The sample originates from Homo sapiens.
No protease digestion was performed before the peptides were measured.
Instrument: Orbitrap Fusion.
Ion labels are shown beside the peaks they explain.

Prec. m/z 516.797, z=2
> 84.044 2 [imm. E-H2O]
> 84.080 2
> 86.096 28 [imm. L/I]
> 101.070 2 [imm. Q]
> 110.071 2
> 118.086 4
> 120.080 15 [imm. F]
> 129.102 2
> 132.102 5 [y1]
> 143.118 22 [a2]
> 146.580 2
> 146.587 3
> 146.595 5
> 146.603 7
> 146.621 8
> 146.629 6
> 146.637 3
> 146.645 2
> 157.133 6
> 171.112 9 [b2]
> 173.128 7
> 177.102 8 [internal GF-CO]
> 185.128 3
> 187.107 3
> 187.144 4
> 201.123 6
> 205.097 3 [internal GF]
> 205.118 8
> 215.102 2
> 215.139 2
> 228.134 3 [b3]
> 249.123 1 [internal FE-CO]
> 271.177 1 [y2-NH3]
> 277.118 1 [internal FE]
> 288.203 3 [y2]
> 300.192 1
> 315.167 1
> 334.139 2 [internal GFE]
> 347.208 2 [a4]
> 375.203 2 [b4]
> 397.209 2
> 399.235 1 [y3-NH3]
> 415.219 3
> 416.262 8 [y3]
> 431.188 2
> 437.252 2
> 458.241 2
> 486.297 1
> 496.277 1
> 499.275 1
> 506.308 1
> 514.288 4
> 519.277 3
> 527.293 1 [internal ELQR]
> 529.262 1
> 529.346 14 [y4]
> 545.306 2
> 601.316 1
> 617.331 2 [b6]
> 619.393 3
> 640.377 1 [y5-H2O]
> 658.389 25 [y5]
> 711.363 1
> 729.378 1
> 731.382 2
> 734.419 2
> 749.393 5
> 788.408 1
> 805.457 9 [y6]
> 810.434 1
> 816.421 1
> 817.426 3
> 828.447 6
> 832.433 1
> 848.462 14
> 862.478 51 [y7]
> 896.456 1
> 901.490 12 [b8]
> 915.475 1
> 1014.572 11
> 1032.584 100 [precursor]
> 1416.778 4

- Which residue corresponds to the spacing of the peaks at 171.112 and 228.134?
  It works out to 57.022, which fits glycine (G) (residue mass 57.021).

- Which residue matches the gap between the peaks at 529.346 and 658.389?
  A residue mass of 129.043, that of glutamate (E), matches the observed gap of 129.043.

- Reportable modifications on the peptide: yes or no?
  Negative.

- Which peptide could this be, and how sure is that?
  GLGFELQRL
How sure: very high, 99%
Competing matches: -

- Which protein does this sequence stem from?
  L-aminoadipate-semialdehyde dehydrogenase-phosphopantetheinyl transferase (AASDHPPT, Q9NRN7), residues 190 to 198.

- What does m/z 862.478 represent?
  Peak at m/z 862.478, assigned y7: the last 7 residues (GFELQRL), charge 1+.